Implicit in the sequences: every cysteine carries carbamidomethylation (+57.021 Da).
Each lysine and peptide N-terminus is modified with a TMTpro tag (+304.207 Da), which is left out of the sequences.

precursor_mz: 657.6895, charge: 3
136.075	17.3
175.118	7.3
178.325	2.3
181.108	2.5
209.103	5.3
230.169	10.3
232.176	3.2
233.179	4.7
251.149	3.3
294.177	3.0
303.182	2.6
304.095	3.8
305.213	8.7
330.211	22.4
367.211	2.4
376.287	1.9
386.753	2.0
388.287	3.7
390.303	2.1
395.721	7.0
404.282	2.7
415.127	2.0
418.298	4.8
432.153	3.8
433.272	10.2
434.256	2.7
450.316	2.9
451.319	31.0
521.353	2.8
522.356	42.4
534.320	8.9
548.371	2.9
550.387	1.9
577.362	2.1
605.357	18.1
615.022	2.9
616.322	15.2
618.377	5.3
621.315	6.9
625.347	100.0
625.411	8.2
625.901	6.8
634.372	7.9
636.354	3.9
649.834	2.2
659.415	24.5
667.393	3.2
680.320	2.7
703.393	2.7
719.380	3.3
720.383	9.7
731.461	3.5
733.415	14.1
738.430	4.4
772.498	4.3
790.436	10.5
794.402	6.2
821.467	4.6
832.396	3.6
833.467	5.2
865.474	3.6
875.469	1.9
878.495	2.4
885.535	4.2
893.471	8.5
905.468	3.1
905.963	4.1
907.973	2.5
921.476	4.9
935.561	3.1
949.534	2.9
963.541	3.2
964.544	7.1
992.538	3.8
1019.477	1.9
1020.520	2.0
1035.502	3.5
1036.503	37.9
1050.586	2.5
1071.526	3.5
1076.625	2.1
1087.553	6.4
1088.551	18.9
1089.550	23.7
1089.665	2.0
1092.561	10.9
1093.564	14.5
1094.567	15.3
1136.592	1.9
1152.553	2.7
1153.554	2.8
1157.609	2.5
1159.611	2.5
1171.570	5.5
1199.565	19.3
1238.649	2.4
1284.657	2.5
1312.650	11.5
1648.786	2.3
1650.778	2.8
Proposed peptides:
1. QTAQGMDYLHAK, 99%
Modified residues: only the fixed ones | Chemical formula: C74[13C]14H141N19[15N]4O25S | Theoretical neutral mass: 1970.0541 Da | Mass error: -3.8 ppm | Explained intensity: 41% | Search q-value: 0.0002 | Residues the ladder does not order: none
Peak identities: 136.075 Imm-Y, 304.095 internal GMD, 305.213 tag ion, 330.211 y3²⁺, 386.753 y4²⁺, 432.153 internal QGMD, 433.272 b1, 451.319 y1, 522.356 y2, 534.320 b2, 577.362 a3, 605.357 b3, 659.415 y3, 719.380 y10²⁺, 733.415 b4, 772.498 y4, 790.436 b5, 921.476 b6, 935.561 y5, 1019.477 b7-NH3, 1036.503 b7, 1050.586 y6, 1171.570 a8, 1199.565 b8, 1238.649 y8, 1284.657 a9, 1312.650 b9

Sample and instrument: The material is from Homo sapiens. The study tests whether the multi-kinase inhibitor Regorafenib acts through DHODH inhibition in neuroblastoma. Proteomes of SK-N-BE(2)C cells treated with Regorafenib or DMSO were compared with DHODH shRNA knockdown and LacZ control cells, three biological replicates each. All samples were multiplexed in one TMTpro 18-plex set and fractionated. Cells lysed in SDC/SLS phase-transfer buffer, reduced, alkylated, Lys-C/trypsin digested, TMTpro 18-plex labelled, pooled, high-pH reversed-phase fractionated into 8 fractions; nano-LC C18 50 min gradient, Orbitrap Fusion Lumos DDA HCD MS2. Recorded for this sample: strain: SK-N-BE(2)C; material: cells; medium: DMEM with 10% fetal bovine serum; mixed conditions: Regorafenib vs DMSO vehicle, DHODH shRNA knockdown vs LacZ control; fraction: fraction 7. Enzyme used for proteolysis: trypsin. Acquisition: HCD on Orbitrap Fusion Lumos.